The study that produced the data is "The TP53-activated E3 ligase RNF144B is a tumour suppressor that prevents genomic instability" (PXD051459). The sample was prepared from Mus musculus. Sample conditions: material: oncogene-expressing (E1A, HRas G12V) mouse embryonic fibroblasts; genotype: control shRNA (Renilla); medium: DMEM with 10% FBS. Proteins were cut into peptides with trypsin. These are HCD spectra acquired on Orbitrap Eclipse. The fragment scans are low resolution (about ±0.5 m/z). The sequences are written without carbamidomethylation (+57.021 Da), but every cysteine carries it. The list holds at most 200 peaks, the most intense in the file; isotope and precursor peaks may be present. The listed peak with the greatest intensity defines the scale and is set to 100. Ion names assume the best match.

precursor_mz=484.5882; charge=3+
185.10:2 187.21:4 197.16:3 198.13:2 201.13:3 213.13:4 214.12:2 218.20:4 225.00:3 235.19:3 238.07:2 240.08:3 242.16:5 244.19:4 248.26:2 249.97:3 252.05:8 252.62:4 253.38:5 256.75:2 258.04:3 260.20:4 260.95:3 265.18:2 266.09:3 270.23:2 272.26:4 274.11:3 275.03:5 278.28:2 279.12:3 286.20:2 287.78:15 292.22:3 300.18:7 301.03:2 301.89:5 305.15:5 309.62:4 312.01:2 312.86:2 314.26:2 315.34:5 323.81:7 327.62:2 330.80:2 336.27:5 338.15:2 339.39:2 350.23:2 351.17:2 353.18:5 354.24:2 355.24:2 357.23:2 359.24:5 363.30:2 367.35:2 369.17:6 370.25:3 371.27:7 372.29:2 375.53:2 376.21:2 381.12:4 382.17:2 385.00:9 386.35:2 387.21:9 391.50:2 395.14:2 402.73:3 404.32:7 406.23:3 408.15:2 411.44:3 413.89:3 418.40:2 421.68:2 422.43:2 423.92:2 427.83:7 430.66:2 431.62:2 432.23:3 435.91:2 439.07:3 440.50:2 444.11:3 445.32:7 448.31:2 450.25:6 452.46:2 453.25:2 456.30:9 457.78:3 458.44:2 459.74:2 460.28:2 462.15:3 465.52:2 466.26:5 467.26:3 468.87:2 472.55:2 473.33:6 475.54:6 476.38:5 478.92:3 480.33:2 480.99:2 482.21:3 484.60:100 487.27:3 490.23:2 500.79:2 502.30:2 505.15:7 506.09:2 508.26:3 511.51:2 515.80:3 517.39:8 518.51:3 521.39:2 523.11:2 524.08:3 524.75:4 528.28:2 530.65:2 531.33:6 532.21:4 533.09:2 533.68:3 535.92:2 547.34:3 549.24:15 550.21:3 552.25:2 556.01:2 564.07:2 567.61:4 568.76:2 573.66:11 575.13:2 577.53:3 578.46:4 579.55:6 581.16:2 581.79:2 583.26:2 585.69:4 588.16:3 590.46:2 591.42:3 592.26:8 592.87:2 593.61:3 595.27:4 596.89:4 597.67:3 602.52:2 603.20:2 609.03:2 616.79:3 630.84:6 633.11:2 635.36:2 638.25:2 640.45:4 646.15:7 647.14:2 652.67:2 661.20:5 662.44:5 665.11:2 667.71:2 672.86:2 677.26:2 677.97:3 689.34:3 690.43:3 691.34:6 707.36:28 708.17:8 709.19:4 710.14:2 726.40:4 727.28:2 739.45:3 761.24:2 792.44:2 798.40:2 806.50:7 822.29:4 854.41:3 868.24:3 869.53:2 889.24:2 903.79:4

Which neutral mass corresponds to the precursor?
Using (m/z − 1.00728) × 3, the mass is 1450.743 Da.

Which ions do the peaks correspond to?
{"218.20": "y2 +AK", "305.15": "y3 +S", "505.15": "y5 +TV", "592.26": "y6 +S", "707.36": "y7 +D", "806.50": "y8 +V", "452.46": "y9^2+ +P", "197.16": "b2 +VP", "448.31": "b4 +HN", "549.24": "b5 +T", "387.21": "y4-NH3", "506.09": "y5 13C", "550.21": "b5 13C", "708.17": "y7 13C"}

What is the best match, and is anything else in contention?
1. VPHNTPVDSTVSAK 0.99

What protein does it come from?
Next to BRCA1 gene 1 protein (Nbr1, A2A4N8), residues 578 to 591.

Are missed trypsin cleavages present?
Zero.

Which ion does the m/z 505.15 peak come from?
The peak at m/z 505.15 belongs to y5, i.e. the last 5 residues (TVSAK), charge 1+.